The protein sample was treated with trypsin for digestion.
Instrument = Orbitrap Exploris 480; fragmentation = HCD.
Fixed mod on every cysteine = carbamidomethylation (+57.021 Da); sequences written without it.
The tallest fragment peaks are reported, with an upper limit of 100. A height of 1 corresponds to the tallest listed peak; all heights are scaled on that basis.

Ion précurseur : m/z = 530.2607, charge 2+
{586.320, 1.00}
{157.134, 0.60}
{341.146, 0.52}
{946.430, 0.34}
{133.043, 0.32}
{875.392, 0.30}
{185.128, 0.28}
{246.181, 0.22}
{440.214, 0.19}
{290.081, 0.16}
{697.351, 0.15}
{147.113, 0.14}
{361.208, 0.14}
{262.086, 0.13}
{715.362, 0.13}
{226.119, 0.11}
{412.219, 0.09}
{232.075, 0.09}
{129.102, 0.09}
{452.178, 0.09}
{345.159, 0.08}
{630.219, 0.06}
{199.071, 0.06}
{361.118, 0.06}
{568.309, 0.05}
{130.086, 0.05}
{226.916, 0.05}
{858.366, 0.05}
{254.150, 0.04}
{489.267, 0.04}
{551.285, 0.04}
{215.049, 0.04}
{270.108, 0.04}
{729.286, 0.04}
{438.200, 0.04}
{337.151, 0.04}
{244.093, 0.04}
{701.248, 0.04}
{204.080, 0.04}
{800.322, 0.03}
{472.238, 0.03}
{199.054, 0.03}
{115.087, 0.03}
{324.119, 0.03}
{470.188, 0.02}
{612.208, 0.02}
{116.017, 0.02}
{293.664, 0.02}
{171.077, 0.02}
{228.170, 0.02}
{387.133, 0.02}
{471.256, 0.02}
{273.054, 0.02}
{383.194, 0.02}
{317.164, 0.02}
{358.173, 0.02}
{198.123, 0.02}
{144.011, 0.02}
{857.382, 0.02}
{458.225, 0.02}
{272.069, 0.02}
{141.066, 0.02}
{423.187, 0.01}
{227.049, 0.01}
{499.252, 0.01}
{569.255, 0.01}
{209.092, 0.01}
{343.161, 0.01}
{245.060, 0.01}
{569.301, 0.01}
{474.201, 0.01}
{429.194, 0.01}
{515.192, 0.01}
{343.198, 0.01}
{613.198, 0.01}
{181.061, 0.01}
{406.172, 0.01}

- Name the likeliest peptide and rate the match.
  IACEPQDVK - secure

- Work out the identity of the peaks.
  y1-H2O	129.102
y1-NH3	130.086
immonium C(cam)	133.043
y1	147.113
a2	157.134
b2	185.128
PQ-CO internal	198.123
AC-CO internal	204.080
PQ internal	226.119
y2-H2O	228.170
AC internal	232.075
QD internal	244.093
y2	246.181
CE-CO internal	262.086
CE-H2O internal	272.069
CE internal	290.081
y5^2	293.664
a3	317.164
PQD internal	341.146
QDV internal	343.161
y3-H2O	343.198
b3	345.159
ACE internal	361.118
y3	361.208
CEP internal	387.133
y7-H2O^2	429.194
y7^2	438.200
PQDV internal	440.214
EPQD internal	470.188
y4-H2O	471.256
y4-NH3	472.238
b4	474.201
y4	489.267
CEPQ internal	515.192
y5-H2O	568.309
y5	586.320
y6-H2O	697.351
y6	715.362
y7-H2O	857.382
y7-NH3	858.366
y7	875.392
y8	946.430

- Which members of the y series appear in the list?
  y1, y2, y3, y4, y5, y6, y7 and y8.

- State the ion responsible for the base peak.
  The peak at m/z 586.320 is assigned to y5, which represents the last 5 residues (PQDVK), charge 1+.

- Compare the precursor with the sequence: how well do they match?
  Expected m/z 530.2606; deviation +0.2 ppm.